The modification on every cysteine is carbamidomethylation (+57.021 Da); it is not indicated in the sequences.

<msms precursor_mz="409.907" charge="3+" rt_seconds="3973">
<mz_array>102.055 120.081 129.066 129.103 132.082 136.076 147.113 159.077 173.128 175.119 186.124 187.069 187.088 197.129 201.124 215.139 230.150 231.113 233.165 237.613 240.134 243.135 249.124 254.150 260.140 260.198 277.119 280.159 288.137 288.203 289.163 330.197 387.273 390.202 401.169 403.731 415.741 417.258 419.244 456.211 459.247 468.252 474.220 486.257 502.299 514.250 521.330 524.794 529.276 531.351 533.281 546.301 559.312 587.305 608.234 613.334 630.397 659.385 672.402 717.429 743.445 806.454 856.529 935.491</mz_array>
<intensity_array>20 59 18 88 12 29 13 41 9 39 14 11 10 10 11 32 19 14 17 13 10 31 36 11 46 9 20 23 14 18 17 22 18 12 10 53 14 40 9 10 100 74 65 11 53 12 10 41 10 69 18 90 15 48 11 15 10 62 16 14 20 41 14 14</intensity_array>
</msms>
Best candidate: DAGKIAGLN[Deamidated]VLR, very strong
Modifications: deamidation on N9
Molecular formula: C53H94N16O17
Monoisotopic mass: 1226.6983 Da
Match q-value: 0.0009
Stretches of unproven order: D1-A2, G3-K4
Ions assigned: 468.25 [b5-NH3+], 502.30 [y4+], 159.08 [a2+], 175.12 [y1+], 243.14 [b5++], 743.45 [y7+], 288.20 [y2+], 387.27 [y3+], 672.40 [y6+], 613.33 [b7+], 856.53 [y8+], 187.07 [b2+], 521.33 [y10++]

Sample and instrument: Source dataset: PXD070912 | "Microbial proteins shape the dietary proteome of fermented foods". Conditions of this sample: material: tempeh; extract: SDS lysate, S-Trap tryptic peptides. The proteins underwent trypsin digestion. Spectra from Orbitrap Exploris 480, fragmentation method HCD.